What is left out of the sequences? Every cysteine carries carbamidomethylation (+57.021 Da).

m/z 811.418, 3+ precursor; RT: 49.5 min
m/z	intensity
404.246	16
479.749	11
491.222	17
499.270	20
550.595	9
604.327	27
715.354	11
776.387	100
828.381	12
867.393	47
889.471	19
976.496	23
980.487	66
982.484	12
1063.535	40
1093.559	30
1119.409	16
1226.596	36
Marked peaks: 404.246 y4; 479.749 y10-H2O(2+); 604.327 y6; 776.387 y8; 867.393 b8; 889.471 y9; 976.496 y10; 980.487 b9; 1063.535 y11; 1093.559 b10; 1226.596 y12
First choice: YAM(+15.99)DLSGLLLLYSSLGDAEGVTK - 90%
Modified residues: oxidation on M3 | Calculated monoisotopic mass: 2431.2192 Da | Share of listed intensity explained: 81% | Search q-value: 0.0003 | Observed mass: 2431.232 Da

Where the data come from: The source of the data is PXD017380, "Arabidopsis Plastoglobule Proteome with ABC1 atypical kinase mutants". The sample analysed here came from Arabidopsis thaliana. Conditions of this sample: strain: Col-0; time: 2.5 weeks growth; medium: soil, 16 hour photoperiod. Protease: trypsin. What were the spectra measured on? Q Exactive.